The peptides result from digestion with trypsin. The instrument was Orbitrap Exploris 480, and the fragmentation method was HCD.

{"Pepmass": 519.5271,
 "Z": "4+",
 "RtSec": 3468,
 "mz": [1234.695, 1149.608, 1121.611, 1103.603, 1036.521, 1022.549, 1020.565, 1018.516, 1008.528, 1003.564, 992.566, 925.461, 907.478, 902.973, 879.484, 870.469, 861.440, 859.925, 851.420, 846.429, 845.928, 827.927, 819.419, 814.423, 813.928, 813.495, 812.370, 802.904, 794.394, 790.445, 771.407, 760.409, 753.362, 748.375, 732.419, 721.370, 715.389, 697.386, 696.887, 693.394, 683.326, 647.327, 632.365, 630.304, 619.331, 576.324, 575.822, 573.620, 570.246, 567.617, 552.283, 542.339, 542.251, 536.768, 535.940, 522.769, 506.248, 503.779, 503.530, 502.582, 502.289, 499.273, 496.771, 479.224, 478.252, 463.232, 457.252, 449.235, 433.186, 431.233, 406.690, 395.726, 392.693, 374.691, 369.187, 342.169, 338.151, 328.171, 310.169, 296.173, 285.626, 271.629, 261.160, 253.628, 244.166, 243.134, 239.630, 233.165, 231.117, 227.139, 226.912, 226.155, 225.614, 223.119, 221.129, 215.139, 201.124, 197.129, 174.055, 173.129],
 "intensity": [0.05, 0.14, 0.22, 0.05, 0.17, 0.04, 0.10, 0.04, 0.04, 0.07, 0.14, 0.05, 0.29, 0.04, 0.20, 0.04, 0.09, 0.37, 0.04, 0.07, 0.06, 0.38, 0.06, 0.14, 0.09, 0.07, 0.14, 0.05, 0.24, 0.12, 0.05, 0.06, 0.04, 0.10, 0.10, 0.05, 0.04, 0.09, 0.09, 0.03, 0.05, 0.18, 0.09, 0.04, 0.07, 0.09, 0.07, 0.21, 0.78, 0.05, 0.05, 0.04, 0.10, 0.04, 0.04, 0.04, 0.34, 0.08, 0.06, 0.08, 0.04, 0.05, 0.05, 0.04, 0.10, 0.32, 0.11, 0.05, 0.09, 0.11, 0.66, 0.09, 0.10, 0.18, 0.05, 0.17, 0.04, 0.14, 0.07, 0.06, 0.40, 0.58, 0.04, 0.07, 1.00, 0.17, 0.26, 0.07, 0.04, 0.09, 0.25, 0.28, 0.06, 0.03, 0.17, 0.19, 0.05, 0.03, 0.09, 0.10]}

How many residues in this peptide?
The peptide is 16 residues long.

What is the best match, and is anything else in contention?
M[Oxidation]REHLELFW[Trp->Kynurenin]SRVNIPK, 90%

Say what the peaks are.
215.139 [int. LE-CO] | 226.155 [y2-H2O] | 227.139 [y2-NH3] | 233.165 [int. LF-CO] | 243.134 [int. LE] | 244.166 [y2] | 261.160 [int. LF] | 285.626 [b4++] | 338.151 [int. FW[Trp->Kynurenin]] | 342.169 [b5++] | 369.187 [b3-CH4SO] | 406.690 [b6++] | 433.186 [b3] | 457.252 [int. SRVN] | 463.232 [b7++] | 502.289 [y8++] | 502.582 [b11+++] | 503.530 [p-CH4SO++++] | 503.779 [p-CH4SO++++ isotope] | 506.248 [b4-CH4SO] | 536.768 [b8++] | 542.251 [a4] | 570.246 [b4] | 573.620 [b13+++] | 575.822 [y9++] | 576.324 [y9++ isotope] | 619.331 [b5-CH4SO] | 632.365 [y10++] | 683.326 [b5] | 696.887 [y11++] | 697.386 [y11++ isotope] | 748.375 [b6-CH4SO] | 794.394 [b12-NH3++] | 802.904 [b12++] | 812.370 [b6] | 813.495 [y7] | 851.420 [b13-NH3++] | 859.925 [b13++] | 925.461 [b7] | 1003.564 [y8] | 1008.528 [b8-CH4SO]

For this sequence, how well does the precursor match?
Calc. m/z 519.5268, error +0.5 ppm.